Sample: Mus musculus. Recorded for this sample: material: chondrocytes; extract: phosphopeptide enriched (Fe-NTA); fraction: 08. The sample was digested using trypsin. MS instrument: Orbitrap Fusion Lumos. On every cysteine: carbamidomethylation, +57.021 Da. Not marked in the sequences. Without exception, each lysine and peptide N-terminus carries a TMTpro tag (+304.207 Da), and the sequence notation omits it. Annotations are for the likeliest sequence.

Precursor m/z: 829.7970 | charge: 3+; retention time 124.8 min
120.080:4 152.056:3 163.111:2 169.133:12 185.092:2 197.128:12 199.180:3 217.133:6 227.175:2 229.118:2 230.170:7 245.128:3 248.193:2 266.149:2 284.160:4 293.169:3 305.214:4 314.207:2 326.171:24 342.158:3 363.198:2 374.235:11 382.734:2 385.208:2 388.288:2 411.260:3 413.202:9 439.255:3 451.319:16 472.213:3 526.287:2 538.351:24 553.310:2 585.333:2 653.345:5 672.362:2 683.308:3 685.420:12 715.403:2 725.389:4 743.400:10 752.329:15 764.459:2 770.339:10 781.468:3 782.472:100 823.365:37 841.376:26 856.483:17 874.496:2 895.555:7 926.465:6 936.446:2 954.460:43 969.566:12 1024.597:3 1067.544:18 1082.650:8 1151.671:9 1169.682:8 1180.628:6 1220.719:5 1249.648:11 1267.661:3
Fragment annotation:
m/z 451.319: y1
m/z 538.351: y2
m/z 685.420: y3
m/z 782.472: y4
m/z 895.555: y5
m/z 1024.597: y6
m/z 1220.719: y8
m/z 472.213: b1
m/z 683.308: b3
m/z 770.339: b4
m/z 841.376: b5
m/z 954.460: b6
m/z 1067.544: b7
m/z 1180.628: b8
m/z 1267.661: b9
m/z 764.459: y4-H2O
m/z 382.734: y4-H2O++
m/z 585.333: b3-H3PO4
m/z 672.362: b4-H3PO4
m/z 752.329: b4-H2O
m/z 743.400: b5-H3PO4
m/z 823.365: b5-H2O
m/z 856.483: b6-H3PO4
m/z 936.446: b6-H2O
m/z 969.566: b7-H3PO4
m/z 1082.650: b8-H3PO4
m/z 1169.682: b9-H3PO4
m/z 1249.648: b9-H2O
m/z 926.465: a6
m/z 169.133: int. PV-CO
m/z 185.092: int. SP
m/z 197.128: int. PV
m/z 199.180: int. IL-CO
m/z 217.133: int. PF-CO
m/z 227.175: int. IL
m/z 229.118: int. VE
m/z 245.128: int. PF
m/z 266.149: int. SPV-H2O
m/z 284.160: int. SPV
m/z 314.207: int. LLS
m/z 326.171: int. PVE
m/z 411.260: int. LLSP
m/z 413.202: int. SPVE
m/z 439.255: int. PVEI
m/z 120.080: imm. F
m/z 305.214: whole tag
Candidate sequences:
* S[Phospho]PNSAILLSPVEIPFSK 0.99
Molecular formula: C99[13C]14H186N21[15N]4O34P; Calculated monoisotopic mass: 2486.3683 Da; Precursor error: +0.4 ppm; Intensity explained: 89%; Cleavages seen: 14 of 16; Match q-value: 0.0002; Protein's organism: Mus musculus; Observed mass: 2486.369 Da